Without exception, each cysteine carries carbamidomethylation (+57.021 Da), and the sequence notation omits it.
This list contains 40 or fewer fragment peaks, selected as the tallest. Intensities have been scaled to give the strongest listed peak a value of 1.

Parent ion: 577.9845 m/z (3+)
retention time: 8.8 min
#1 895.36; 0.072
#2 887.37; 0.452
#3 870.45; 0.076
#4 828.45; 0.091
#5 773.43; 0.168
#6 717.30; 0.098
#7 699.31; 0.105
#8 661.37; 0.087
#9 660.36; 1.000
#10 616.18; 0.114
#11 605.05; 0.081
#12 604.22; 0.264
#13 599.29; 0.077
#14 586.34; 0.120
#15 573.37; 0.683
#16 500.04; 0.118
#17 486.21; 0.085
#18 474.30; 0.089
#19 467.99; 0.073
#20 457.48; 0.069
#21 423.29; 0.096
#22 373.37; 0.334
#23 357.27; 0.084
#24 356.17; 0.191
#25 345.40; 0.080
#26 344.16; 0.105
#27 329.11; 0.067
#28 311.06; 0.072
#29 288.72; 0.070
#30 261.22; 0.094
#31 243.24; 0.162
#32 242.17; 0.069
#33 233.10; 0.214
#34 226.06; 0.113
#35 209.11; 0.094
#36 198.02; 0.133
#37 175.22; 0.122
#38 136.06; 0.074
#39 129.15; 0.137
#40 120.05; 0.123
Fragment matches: 136.06 imm. Y, 175.22 y1, 226.06 b2-NH3, 243.24 b2, 344.16 b3, 356.17 y3-NH3, 373.37 y3, 423.29 b7++ or b4-H2O, 486.21 y4, 573.37 y5, 586.34 b5-H2O, 604.22 b5, 605.05 b5 iso1, 660.36 y6, 661.37 y6 iso1, 699.31 b6-H2O, 717.30 b6, 773.43 y7, 870.45 y8-NH3, 887.37 y8
Proposed peptide: NKTPYIQNLSSLPTR
Match confidence: 99%
PTMs: none; Precursor error: +0.1 ppm; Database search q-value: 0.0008; Observed mass: 1730.932 Da; Residues the ladder does not order: N1-K2, P4-Y5, P13-T14

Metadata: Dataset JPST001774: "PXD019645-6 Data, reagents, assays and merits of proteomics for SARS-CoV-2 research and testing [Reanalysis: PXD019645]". The protease here was trypsin. Mass spectrometer: Orbitrap Fusion Lumos. The fragment scans are low resolution (about ±0.5 m/z).